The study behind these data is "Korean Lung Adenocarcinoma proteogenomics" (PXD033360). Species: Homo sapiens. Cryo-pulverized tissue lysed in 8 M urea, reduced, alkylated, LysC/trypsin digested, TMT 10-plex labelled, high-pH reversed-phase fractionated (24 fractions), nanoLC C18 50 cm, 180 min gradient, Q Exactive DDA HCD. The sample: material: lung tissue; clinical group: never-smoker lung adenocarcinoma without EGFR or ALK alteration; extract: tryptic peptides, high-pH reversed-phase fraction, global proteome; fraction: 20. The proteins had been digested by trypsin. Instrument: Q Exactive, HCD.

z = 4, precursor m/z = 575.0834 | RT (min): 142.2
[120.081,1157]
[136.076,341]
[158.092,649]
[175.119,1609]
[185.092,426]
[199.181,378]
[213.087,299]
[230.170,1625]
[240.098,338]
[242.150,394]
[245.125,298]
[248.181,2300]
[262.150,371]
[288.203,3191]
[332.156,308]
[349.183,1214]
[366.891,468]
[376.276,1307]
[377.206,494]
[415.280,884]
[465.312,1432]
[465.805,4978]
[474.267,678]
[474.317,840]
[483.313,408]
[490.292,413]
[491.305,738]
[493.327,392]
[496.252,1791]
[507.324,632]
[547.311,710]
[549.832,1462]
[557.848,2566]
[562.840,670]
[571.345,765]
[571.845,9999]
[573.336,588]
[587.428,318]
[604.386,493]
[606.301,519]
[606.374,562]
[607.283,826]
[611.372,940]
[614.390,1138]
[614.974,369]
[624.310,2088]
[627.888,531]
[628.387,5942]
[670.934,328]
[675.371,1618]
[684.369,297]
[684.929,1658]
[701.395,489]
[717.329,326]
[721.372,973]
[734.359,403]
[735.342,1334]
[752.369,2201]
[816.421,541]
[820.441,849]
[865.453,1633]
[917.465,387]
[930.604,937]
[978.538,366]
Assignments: 175.12 [y1], 262.15 [y2], 349.18 [y3], 496.25 [y4], 624.31 [y5], 752.37 [y6], 865.45 [y7], 978.54 [y8], 587.43 [b1], 415.28 [b3++], 158.09 [y1-NH3], 245.13 [y2-NH3], 332.16 [y3-NH3], 606.30 [y5-H2O], 607.28 [y5-NH3], 734.36 [y6-H2O], 735.34 [y6-NH3], 120.08 [F immonium], 230.17 [cleaved tag]
Match: (tmt)-K(tmt)LEM(ox)TELLLQQFSSR (85%)
Mods: a TMT 6/10/11-plex tag on the N-terminus, a TMT 6/10/11-plex tag on K1 and oxidation on M4 | Intensity explained: 26% | Bond coverage: 10 of 14 | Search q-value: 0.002 | From protein: Golgin subfamily A member 2 (GOLGA2, Q08379) | Protein positions: 341-355 | Protein's organism: Homo sapiens
Likely also present: (tmt)-M(ox)LGQMTDQVADLR (3+), giving 288.20 [y2], 474.27 [y4], 490.29 [b2], 547.31 [b3], 573.34 [y5], 675.37 [b4], 701.40 [y6], 816.42 [y7], 917.47 [y8]